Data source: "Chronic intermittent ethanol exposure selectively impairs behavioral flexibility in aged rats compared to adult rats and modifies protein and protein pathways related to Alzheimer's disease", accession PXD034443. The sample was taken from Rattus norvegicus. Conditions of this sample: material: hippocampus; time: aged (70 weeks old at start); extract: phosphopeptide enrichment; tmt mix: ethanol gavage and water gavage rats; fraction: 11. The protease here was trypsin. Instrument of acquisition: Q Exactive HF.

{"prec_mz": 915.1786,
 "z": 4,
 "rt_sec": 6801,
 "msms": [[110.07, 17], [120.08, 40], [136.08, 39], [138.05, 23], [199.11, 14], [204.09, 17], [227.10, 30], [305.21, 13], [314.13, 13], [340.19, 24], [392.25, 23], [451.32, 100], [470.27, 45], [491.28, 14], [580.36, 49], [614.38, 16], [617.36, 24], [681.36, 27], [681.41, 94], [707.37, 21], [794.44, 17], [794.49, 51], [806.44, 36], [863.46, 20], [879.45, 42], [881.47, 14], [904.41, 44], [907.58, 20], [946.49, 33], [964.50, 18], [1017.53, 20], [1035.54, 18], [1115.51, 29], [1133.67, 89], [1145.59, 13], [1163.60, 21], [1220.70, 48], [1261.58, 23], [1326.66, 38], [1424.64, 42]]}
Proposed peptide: no confident match
Observed mass: 3656.685 Da